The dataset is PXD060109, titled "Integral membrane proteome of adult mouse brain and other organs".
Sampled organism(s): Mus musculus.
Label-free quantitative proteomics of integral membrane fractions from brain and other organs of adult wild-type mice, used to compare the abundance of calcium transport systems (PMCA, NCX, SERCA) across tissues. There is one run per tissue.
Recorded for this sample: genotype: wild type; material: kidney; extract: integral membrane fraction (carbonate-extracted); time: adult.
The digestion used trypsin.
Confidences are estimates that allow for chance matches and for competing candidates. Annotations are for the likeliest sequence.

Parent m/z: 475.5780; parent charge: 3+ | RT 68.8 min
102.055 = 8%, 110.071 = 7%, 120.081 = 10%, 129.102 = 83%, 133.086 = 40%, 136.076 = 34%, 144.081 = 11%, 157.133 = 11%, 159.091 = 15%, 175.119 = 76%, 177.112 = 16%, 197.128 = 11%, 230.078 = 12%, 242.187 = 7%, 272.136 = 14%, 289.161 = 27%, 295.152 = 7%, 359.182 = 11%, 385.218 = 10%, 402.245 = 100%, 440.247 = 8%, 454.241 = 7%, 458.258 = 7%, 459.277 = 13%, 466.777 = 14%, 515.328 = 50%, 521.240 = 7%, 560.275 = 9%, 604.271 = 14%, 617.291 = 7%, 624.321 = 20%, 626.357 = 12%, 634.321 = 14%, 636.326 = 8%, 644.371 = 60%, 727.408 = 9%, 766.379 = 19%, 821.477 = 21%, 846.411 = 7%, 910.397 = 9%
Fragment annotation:
| m/z | ion |
|---|---|
| 175.119 | y(1) |
| 289.161 | y(2) |
| 402.245 | y(3) |
| 515.328 | y(4) |
| 644.371 | y(5) |
| 242.187 | b(2) |
| 634.321 | b(5) |
| 910.397 | b(7) |
| 272.136 | y(2)-NH3 |
| 385.218 | y(3)-NH3 |
| 626.357 | y(5)-H2O |
| 727.408 | y(6)-CH4SO |
| 617.291 | b(5)-NH3 |
| 560.275 | b(9)-NH3^2+ |
| 230.078 | internal DN |
| 102.055 | E immonium |
| 136.076 | Y immonium |
Assignment: LKDNYM[Oxidation]EILNR
Certainty: very high
Modified residues: oxidation on M6
Elemental formula: C61H101N17O20S
Bond coverage: 7 of 10
Observed mass: 1423.712 Da
Residues whose order the peaks leave open: L1-K2, D3-Y5